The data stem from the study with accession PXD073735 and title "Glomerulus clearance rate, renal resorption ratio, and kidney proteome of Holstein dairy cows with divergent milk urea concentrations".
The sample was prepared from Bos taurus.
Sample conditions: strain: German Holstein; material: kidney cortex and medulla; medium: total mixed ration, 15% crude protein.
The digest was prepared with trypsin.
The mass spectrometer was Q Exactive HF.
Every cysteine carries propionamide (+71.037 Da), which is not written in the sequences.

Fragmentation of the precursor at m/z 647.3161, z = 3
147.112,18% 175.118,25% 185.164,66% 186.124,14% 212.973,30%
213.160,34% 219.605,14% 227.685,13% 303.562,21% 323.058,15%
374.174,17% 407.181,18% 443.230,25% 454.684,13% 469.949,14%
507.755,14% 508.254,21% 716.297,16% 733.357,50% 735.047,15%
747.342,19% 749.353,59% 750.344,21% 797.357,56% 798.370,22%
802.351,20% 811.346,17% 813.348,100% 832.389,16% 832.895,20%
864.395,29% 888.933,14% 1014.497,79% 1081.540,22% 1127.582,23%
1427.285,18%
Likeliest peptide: VLSRPNAM[+15.9949]ELPSM[+31.9898]YQR (speculative, 35%); alternatively anything else (fair, 65%)
Matched peaks: 813.348 = y6 | 1014.497 = b9 | 185.164 = a2 | 213.160 = b2 | 864.395 = y14²⁺ | 175.118 = y1 | 443.230 = b8²⁺ | 1127.582 = b10 | 832.895 = y14-CH4SO²⁺ 13C | 407.181 = y6²⁺ | 832.389 = y14-CH4SO²⁺ | 716.297 = y5 | 507.755 = b9²⁺